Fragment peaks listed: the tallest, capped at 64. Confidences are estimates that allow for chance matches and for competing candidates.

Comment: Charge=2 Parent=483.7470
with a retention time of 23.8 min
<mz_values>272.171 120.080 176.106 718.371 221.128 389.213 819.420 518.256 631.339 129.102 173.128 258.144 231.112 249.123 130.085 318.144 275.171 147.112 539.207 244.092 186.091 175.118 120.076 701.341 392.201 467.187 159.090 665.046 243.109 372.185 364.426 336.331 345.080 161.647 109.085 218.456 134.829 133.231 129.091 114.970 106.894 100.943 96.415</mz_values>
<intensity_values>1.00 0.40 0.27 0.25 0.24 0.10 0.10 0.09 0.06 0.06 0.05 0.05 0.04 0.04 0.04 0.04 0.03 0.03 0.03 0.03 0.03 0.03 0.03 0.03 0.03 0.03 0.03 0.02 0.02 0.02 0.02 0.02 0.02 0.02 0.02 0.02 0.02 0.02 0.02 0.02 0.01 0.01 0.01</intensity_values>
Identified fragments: imm. F at 120.080; y(1)-H2O at 129.102; y(1)-NH3 at 130.085; y(1) at 147.112; a(2) at 221.128; b(2)-H2O at 231.112; internal NQ at 243.109; internal EN at 244.092; b(2) at 249.123; y(2)-NH3 at 258.144; y(2) at 275.171; b(3)-H2O at 318.144; y(3)-NH3 at 372.185; y(3) at 389.213; y(4) at 518.256; y(5) at 631.339; y(6)-NH3 at 701.341; y(6) at 718.371; y(7) at 819.420
Assignment: FTSLENQK (0.99)
Modifications: none; Chemical formula: C42H67N11O15; Calculated mass: 965.4818 Da; Error: -2.4 ppm; Bond coverage: 7 of 7; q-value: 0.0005; Source protein: Uncharacterized protein (Fjoh_3940, A5FCX4)

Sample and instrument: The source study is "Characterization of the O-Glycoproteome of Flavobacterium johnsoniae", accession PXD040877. Species of origin: Flavobacterium johnsoniae UW101. Recorded for this sample: strain: UW101; extract: SDS-PAGE gel bands, trypsin digest. Digest: trypsin. Spectrometer: Orbitrap Fusion Lumos.